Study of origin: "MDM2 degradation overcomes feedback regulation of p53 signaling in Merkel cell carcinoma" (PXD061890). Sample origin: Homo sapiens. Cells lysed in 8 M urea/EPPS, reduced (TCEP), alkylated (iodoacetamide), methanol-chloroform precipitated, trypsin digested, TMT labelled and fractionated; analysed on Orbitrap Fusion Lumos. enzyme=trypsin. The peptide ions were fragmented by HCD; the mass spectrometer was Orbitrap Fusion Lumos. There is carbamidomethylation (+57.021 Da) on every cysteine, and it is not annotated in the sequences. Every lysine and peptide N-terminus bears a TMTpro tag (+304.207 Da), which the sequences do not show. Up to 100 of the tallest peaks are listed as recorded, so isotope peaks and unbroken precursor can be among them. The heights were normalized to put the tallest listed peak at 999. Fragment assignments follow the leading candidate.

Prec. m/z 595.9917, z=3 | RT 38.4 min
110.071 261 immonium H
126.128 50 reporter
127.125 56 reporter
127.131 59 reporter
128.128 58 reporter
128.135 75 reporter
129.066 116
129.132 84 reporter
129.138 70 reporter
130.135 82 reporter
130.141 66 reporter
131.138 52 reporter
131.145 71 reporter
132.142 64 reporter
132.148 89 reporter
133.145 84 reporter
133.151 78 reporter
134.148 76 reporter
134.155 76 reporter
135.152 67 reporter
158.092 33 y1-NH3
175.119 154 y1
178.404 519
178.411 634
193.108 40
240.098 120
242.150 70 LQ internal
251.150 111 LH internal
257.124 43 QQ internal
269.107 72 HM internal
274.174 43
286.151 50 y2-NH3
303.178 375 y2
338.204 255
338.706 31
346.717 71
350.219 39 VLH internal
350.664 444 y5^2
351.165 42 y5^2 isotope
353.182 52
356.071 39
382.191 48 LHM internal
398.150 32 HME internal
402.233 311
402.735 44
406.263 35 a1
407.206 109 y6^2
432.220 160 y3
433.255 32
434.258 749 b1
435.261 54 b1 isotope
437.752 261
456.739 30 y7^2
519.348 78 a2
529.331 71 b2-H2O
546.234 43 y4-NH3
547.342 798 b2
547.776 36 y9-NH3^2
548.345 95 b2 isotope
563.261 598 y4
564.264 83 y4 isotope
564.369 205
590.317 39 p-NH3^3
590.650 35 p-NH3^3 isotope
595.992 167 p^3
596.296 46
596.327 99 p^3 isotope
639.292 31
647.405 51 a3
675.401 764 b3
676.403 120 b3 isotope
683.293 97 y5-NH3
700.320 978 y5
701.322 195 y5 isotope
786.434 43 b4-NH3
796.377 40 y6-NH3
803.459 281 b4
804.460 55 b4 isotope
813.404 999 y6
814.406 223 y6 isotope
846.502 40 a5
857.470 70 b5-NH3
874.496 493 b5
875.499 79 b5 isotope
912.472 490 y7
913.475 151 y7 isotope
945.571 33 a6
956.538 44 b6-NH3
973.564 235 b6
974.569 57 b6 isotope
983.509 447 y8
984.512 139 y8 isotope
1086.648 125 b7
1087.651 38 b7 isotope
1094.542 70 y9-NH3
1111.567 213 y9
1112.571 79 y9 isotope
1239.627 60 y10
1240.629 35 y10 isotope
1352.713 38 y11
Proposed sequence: ELQQAVLHMEQR (99%)
Modified residues: only the fixed ones; Molecular formula: C70[13C]7H129N21[15N]2O23S; Calculated mass: 1784.9528 Da; Intensity explained: 82%; Bond coverage: 11 of 11; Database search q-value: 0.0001; From protein: Nucleobindin-1 (NUCB1, Q02818); Protein's organism: Homo sapiens; Observed mass: 1784.953 Da; Order taken from the database: none